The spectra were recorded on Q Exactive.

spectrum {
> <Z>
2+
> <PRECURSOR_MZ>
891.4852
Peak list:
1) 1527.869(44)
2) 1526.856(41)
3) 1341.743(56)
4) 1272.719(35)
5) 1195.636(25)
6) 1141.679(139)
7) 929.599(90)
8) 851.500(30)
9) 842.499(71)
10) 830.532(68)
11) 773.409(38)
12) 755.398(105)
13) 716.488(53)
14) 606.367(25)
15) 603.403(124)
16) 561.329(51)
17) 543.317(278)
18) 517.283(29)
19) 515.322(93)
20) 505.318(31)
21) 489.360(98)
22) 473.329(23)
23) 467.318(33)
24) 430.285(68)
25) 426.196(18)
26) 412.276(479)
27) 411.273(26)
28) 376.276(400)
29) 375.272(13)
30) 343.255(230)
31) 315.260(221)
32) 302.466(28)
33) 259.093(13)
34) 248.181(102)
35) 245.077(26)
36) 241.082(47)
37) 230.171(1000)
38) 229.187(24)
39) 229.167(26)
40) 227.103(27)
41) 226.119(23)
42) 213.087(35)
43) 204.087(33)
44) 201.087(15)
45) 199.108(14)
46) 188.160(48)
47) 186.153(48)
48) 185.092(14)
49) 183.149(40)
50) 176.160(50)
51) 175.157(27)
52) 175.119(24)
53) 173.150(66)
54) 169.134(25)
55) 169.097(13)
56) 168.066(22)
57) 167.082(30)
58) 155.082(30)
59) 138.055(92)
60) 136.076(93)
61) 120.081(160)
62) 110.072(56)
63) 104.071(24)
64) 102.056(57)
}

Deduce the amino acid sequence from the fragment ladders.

Taking the precursor at m/z 891.4852 with its charge of 2+, we get a neutral mass of 1780.956 Da.

y ions in order from the C-terminus, measured from water plus a proton (19.018):
y1 376.276: +357.258 = K(+229.16)
y2 489.360: +113.084 = L/I
y3 603.403: +114.043 = N
y4 716.488: +113.085 = L/I
y5 830.532: +114.044 = N
y6 929.599: +99.067 = V
y8 1141.679: +212.080 = possibly D + P
y9 1272.719: +131.040 = M
Delta mass, final y ion to intact peptide (MH+): 509.24 = an unresolved gap

Putting the steps together: [509.24 Da]M[212.080 Da]VNLNLK[TMT6plex]. This is not a full sequence. Mass does not tell L from I, so L stands for either.

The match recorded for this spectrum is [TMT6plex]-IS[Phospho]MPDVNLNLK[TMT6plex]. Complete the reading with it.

[TMT6plex]-IS[Phospho] weighs 509.245, for the gap of 509.24.
PD weighs 212.080, for the gap of 212.080.
Its calculated mass is 1780.956 Da, and the precursor gives 1780.956.

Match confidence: 99%
Labelled peaks:
- tag ion, 230.171
- b2-H3PO4, 412.276
- y1, 376.276
- b3-H3PO4, 543.317
- b1, 343.255
- a1, 315.260
- y8, 1141.679
- y3, 603.403
- b5-H3PO4, 755.398
- y2, 489.360
- y6, 929.599
- parent-H3PO4 2+, 842.499
- y5, 830.532
- y10-H3PO4, 1341.743
- y4, 716.488
- int(PD), 213.087
- y9, 1272.719
- b9-H3PO4, 1195.636
- int(PDVN), 426.196
- int(PD-CO), 185.092